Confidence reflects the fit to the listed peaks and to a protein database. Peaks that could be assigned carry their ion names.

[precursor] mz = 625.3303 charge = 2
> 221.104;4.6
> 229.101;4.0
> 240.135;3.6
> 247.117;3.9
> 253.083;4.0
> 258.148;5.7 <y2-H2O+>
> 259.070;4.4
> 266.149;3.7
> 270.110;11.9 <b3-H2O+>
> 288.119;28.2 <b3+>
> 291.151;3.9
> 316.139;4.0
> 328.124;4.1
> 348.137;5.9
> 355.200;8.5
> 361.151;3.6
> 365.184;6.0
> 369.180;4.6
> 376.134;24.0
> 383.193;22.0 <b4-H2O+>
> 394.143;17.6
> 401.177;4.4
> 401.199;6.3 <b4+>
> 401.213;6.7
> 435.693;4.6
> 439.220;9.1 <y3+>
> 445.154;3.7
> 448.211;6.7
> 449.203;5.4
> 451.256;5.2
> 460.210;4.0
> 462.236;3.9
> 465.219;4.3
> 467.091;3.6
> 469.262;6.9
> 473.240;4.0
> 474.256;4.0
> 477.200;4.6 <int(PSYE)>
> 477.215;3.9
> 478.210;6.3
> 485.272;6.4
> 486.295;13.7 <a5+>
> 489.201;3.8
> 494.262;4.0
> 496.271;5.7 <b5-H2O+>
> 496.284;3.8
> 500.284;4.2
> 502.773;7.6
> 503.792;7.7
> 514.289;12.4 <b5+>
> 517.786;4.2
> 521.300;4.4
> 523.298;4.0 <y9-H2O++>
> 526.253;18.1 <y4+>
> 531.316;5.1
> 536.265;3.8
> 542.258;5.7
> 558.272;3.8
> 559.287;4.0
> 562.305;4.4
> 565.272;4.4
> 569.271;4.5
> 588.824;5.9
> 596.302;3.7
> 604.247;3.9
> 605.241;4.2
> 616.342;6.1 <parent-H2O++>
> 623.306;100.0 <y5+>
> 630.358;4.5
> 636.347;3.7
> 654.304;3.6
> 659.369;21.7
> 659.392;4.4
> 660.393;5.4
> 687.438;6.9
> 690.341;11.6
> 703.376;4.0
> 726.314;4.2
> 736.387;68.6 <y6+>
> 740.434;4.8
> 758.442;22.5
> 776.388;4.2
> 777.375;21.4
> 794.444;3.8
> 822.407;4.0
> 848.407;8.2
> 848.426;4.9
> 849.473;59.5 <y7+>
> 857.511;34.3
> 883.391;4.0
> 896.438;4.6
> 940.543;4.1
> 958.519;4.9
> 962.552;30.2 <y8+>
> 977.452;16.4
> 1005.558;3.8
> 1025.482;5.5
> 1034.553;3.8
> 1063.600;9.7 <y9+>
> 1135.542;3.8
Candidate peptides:
  DATLLLPSYEK (good)
Formula: C57H92N12O19
Precursor error: -11.3 ppm
Intensity explained: 45%
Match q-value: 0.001
Source protein: Probable E3 ubiquitin-protein ligase DTX3 (DTX3, Q8N9I9)
Position in protein: 224-234

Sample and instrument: The specimen is from Homo sapiens. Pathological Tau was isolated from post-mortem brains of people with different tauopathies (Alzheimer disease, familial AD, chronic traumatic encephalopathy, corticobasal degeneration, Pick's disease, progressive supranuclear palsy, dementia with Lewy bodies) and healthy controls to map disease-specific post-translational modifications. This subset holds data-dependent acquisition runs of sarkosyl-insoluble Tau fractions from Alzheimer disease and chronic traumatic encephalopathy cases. Sample details: material: cerebral cortex; clinical group: Alzheimer disease; extract: sarkosyl-insoluble fraction. The protease used was trypsin. MS/MS acquired on timsTOF Pro.